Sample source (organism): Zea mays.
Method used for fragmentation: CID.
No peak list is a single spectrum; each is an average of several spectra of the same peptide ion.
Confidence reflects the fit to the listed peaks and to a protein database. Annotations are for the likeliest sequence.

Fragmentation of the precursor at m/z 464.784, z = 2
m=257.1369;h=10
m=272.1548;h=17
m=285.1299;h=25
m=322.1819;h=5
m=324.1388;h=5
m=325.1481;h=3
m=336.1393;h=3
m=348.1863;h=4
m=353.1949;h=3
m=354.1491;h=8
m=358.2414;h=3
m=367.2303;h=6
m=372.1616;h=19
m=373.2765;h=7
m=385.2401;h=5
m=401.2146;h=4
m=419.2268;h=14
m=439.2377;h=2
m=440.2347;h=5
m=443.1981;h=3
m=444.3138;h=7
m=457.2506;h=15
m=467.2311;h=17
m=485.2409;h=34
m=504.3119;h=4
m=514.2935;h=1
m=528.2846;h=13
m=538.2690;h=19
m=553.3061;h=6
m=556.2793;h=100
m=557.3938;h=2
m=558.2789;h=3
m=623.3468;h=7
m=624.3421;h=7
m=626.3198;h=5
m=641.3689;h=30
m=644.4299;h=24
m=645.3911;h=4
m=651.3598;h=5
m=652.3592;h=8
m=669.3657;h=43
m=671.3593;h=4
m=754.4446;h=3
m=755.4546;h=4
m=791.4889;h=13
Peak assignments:
373.2765	y3 +LLK
444.3138	y4 +A
557.3938	y5 +I
644.4299	y6 +S
791.4889	y7 +F
285.1299	b2 +HF
372.1616	b3 +S
485.2409	b4 +I
556.2793	b5 +A
669.3657	b6 +L
354.1491	b3-18
467.2311	b4-18
538.2690	b5-18
651.3598	b6-18
257.1369	a2
457.2506	a4
528.2846	a5
641.3689	a6
272.1548	SIA internal
348.1863	FSI internal
385.2401	SIAL internal
419.2268	FSIA internal
Putative IDs:
1) HFSIALLK (prob. 99%)
Formula: C45H73N11O10; Monoisotopic mass: 927.5542 Da; Intensity explained: 81%